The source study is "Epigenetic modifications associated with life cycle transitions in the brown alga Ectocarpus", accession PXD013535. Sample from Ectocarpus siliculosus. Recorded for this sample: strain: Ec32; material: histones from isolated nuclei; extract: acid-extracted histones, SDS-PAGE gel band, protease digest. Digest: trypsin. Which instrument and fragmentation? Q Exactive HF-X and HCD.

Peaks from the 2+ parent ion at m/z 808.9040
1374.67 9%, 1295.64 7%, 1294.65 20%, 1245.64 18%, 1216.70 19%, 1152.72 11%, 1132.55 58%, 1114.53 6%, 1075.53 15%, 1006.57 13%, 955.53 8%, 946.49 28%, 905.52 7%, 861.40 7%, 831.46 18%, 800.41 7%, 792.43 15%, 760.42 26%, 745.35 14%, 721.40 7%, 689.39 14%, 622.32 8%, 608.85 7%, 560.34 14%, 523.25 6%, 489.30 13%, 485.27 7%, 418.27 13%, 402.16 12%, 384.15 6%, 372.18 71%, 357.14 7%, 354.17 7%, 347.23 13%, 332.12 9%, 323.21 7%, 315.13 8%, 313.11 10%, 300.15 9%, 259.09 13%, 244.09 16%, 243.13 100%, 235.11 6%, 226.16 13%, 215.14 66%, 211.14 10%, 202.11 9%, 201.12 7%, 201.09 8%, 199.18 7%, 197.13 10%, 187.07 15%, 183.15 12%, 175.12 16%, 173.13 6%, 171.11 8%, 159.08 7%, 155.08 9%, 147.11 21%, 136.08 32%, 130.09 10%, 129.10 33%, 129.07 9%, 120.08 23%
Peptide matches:
  LEELGEDAAEAAASLK: 99%
Modifications: none | Calculated mass: 1615.7941 Da | Error: -0.4 ppm | Share of listed intensity explained: 61% | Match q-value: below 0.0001 | Protein match: Uncharacterized protein (Esi_0211_0025, D7FR78) | Residues: 172-187 | Taxon: Ectocarpus siliculosus | Precursor neutral mass: 1615.793 Da | Residues whose order the peaks leave open: L1-E2, S14-L15
Interpreted peaks:
129.10  y1-H2O
130.09  y1-NH3
147.11  y1
159.08  internal AS
171.11  internal LG
173.13  internal SL-CO
187.07  internal GE
201.09  internal AE
201.12  internal SL
215.14  a2
243.13  b2
259.09  internal EE
300.15  internal ELG
347.23  y3
354.17  b3-H2O
372.18  b3
418.27  y4
489.30  y5
560.34  y6
689.39  y7
760.42  y8
831.46  y9
946.49  y10
1075.53  y11
1114.53  y12-H2O
1132.55  y12
1245.64  y13
1374.67  y14